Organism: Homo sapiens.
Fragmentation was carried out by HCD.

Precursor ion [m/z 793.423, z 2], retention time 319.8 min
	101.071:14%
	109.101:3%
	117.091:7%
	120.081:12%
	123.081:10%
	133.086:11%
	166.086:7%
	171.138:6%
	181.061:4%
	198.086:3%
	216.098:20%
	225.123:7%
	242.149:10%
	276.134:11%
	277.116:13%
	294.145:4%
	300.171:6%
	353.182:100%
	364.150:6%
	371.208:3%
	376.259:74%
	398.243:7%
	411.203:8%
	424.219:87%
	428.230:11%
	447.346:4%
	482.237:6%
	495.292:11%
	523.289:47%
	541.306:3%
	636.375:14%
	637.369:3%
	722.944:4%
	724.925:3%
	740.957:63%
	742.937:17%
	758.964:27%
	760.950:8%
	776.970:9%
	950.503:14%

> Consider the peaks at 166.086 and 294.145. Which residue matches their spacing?
Here the gap is 128.059, a match for glutamine (Q) with its residue mass of 128.059.

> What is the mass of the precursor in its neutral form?
The expression (m/z − 1.00728) × 2 evaluates to 1584.831 Da.

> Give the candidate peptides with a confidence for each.
[Gln->pyro-Glu]-QLQAVLQWIAASQF
Estimated confidence: 0.99

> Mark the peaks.
166.09	y1 +F
294.15	y2 +Q
225.12	b2 +[Gln->pyro-Glu]-QL
353.18	b3 +Q
424.22	b4 +A
523.29	b5 +V
636.38	b6 +L
950.50	b8 +QW
276.13	y2-H2O
277.12	y2-NH3
364.15	y3-NH3
495.29	a5
198.09	internal-SQ-H2O
216.10	internal-SQ
242.15	internal-LQ
300.17	internal-WI
371.21	internal-WIA
428.23	internal-LQW
101.07	Imm-Q
120.08	Imm-F

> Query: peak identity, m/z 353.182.
m/z 353.182, ion b3, the first 3 residues (QLQ), charge 1+.

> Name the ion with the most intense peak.
m/z 353.182 is identified as b3, representing the first 3 residues (QLQ), charge 1+.